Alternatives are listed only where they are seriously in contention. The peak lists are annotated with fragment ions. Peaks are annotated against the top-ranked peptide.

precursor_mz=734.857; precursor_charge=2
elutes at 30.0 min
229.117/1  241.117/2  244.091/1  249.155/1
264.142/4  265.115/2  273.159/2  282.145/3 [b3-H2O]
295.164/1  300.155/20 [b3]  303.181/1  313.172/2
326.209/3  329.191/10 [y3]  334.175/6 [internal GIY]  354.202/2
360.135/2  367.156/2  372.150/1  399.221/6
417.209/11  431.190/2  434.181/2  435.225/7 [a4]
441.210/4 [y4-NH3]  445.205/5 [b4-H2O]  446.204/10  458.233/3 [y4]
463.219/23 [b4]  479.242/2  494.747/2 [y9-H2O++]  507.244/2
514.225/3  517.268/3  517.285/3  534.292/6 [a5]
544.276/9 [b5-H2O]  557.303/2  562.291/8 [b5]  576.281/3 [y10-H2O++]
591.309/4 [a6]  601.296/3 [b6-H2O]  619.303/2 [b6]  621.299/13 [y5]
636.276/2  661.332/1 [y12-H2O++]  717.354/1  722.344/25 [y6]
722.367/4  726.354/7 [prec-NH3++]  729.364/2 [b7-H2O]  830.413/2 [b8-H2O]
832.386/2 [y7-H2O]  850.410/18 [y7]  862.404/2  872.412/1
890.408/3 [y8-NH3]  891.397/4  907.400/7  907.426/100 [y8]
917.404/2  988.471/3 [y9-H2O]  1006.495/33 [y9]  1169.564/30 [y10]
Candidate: EGIYVGQTYEGPR
Estimated probability: 0.99
Theoretical neutral mass: 1467.6994 Da
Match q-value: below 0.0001
From protein: Lipoprotein (CCNA_01534, A0A0H3C865)
Precursor neutral mass: 1467.699 Da

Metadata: Taxon: Caulobacter vibrioides NA1000. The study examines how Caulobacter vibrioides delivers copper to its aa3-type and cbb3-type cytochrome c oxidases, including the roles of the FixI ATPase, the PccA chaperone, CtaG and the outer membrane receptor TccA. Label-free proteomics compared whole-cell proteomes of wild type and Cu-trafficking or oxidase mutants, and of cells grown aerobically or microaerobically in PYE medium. Recorded for this sample: strain: NA1000; material: whole cells. Enzyme used for proteolysis: trypsin. Instrument | timsTOF Pro.